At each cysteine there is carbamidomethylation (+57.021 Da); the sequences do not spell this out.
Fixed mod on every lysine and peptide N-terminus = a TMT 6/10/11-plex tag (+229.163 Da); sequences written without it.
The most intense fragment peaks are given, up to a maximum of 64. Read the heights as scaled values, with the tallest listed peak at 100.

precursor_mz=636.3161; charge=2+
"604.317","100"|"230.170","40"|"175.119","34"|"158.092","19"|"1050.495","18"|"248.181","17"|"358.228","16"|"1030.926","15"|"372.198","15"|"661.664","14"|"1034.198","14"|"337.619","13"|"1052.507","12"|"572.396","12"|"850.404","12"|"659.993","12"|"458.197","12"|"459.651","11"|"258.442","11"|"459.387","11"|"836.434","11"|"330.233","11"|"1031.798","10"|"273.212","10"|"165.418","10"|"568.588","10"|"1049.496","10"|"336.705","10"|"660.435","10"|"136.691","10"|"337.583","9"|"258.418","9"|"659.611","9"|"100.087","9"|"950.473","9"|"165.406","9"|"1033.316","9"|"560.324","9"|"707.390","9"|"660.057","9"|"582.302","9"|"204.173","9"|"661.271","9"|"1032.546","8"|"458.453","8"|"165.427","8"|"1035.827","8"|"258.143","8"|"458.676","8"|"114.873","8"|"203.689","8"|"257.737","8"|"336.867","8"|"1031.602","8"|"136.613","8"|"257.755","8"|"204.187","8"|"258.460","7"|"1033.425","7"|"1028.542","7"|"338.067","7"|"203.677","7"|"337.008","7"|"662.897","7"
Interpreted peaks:
- 175.119: y1
- 358.228: b1
- 560.324: b3
- 707.390: b4
- 836.434: b5
- 950.473: b7
- 158.092: y1-NH3
- 372.198: y4-CH4SO
- 850.404: y8-CH4SO
- 330.233: a1
- 604.317: p-CH4SO++
- 230.170: cleaved tag
Interpretation: QTTFEGGM[+15.9949]R [90%]
Mods: oxidation on M8 | Chemical formula: C50[13C]4H87N14[15N]O18S | Monoisotopic mass: 1270.6179 Da | Precursor mass error: -0.2 ppm | Intensity explained: 36% | Backbone bonds with an ion: 6 of 8 | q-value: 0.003 | From protein: N-acetylgalactosamine-6-sulfatase (Galns, Q571E4) | Location: 309-317 | Protein's organism: Mus musculus | Measured neutral mass: 1270.618 Da

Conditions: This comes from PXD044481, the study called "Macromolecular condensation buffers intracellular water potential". In terms of species, the sample is from Mus musculus. Recorded for this sample: material: primary lung fibroblasts; tmt channels: control, hypoosmotic, hyperosmotic, low temperature, high temperature (duplicates) mixed in one run. Digestion protease: trypsin. Peptides were fragmented with HCD and the spectra were recorded on Q Exactive.